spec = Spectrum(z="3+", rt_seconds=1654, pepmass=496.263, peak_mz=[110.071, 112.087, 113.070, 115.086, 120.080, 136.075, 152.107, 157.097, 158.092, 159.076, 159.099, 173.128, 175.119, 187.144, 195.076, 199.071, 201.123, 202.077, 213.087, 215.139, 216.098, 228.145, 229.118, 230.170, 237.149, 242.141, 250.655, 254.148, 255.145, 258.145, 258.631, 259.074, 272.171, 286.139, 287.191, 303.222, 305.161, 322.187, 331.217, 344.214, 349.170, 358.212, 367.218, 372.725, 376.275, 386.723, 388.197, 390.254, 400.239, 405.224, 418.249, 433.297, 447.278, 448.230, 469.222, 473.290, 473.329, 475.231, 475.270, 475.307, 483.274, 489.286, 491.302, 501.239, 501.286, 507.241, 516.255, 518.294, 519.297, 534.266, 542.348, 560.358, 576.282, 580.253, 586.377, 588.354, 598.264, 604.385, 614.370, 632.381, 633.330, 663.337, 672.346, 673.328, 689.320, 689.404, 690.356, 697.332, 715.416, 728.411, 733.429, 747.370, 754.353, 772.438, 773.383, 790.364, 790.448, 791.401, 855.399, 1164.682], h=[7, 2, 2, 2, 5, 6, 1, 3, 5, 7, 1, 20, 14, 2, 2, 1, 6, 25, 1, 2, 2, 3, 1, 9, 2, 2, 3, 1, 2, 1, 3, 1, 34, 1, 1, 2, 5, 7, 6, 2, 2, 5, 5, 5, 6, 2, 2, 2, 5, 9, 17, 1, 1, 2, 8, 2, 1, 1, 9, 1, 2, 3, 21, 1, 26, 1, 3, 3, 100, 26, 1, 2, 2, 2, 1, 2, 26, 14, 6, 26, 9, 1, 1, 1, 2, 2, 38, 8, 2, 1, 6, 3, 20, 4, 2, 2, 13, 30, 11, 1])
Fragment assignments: y1+ 175.119, y2+ 322.187, y3+ 469.222, y4+ 598.264, y5+ 697.332, y5++ 349.170, y6+ 754.353, y7+ 855.399, b1+ 331.217, b2+ 418.249, b3+ 519.297, b4+ 632.381, b5+ 733.429, b6+ 790.448, y1-NH3+ 158.092, y2-NH3+ 305.161, y3-CH4SO+ 405.224, y4-CH4SO+ 534.266, y4-H2O+ 580.253, y5-CH4SO+ 633.330, y6-CH4SO+ 690.356, y7-CH4SO+ 791.401, b2-H2O+ 400.239, b3-H2O+ 501.286, b4-H2O+ 614.370, b5-H2O+ 715.416, b6-H2O+ 772.438, a1+ 303.222, a2+ 390.254, a3+ 491.302, a4+ 604.385, int GV 157.097, int TG 159.076, int TI-CO 187.144, int VE-CO 201.123, int TI 215.139, int VE 229.118, int TGV 258.145, int GVE 286.139, imm(R-NH3) 112.087, imm(F) 120.080, whole tag 230.170
Peptide call: [TMT6plex]-TSTITGVEM[Oxidation]FR
Chance of being right: 99%
Modified residues: a TMT 6/10/11-plex tag on the N-terminus and oxidation on M9 | Calculated monoisotopic mass: 1485.7700 Da | Explained intensity: 71% | Backbone bonds with an ion: 10 of 10 | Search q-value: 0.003 | Precursor neutral mass: 1485.767 Da | Termini: one end was not made by the enzyme | Order taken from the database: none

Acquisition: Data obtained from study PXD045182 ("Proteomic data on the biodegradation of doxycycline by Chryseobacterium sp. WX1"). The specimen is from Chryseobacterium sp. P567. Experimental condition: strain: WX1; material: cells; time: 24 h; medium: doxycycline degradation medium. The proteins underwent trypsin digestion. The peptide ions were fragmented by HCD; the mass spectrometer was Orbitrap Exploris 480.